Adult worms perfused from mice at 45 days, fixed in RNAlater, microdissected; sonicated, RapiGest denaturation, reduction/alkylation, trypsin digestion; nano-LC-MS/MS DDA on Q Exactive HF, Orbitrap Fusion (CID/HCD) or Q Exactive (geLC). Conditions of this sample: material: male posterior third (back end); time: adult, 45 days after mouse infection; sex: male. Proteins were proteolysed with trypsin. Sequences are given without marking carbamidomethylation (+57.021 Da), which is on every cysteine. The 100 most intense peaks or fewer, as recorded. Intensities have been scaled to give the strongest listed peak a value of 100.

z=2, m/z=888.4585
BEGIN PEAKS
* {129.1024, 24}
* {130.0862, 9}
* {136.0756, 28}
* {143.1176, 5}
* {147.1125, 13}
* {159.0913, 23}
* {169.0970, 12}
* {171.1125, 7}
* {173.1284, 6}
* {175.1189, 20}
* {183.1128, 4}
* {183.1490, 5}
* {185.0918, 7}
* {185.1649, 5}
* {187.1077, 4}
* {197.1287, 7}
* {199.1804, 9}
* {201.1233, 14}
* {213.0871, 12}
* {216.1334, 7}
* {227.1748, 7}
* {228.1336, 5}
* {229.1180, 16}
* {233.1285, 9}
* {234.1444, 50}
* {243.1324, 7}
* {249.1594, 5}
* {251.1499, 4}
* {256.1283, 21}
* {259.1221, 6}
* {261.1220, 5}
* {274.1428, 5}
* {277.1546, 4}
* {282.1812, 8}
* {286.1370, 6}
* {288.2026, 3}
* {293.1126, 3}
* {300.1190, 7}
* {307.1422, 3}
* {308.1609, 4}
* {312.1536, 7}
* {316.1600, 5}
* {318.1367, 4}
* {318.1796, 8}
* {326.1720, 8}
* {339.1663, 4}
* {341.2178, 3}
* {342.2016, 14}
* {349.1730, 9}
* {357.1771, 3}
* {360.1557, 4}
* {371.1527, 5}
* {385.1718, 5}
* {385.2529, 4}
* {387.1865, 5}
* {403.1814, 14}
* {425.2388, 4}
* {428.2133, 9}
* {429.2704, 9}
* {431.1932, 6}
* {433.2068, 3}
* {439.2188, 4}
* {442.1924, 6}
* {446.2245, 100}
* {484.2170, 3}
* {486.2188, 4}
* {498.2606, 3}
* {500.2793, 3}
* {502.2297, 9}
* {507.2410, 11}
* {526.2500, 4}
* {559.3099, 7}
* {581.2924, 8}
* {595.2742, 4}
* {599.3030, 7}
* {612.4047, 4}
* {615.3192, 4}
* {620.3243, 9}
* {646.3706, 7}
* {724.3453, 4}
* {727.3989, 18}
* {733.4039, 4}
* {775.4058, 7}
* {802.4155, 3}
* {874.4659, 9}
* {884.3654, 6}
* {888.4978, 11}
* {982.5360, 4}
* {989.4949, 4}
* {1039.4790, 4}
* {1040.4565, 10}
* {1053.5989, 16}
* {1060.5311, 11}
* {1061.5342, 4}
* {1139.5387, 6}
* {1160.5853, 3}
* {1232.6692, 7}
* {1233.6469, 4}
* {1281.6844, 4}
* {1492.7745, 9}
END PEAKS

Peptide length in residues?
Residues: 17.

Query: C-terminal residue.
The residue is lysine (K).

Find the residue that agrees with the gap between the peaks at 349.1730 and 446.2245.
The step is 97.0515; proline (P) has residue mass 97.0528 and matches it.

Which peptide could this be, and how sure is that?
SSVELTVADFPAIPDSK
ID confidence: secure, 98%

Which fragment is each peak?
147.1125 y1; 234.1444 y2; 349.1730 y3; 446.2245 y4; 559.3099 y5; 727.3989 y7; 874.4659 y8; 989.4949 y9; 1060.5311 y10; 274.1428 b3; 403.1814 b4; 129.1024 y1-H2O; 130.0862 y1-NH3; 216.1334 y2-H2O; 428.2133 y4-H2O; 256.1283 b3-H2O; 385.1718 b4-H2O; 498.2606 b5-H2O; 599.3030 b6-H2O; 282.1812 internal PAI; 300.1190 internal PDS; 326.1720 internal IPD; 342.2016 internal VEL; 360.1557 internal DFP; 387.1865 internal TVAD; 431.1932 internal ADFP; 433.2068 internal VADF; 581.2924 internal PAIPDS; 1061.5342 y10 isotope

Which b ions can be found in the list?
b3 and b4.

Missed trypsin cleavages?
No site was missed.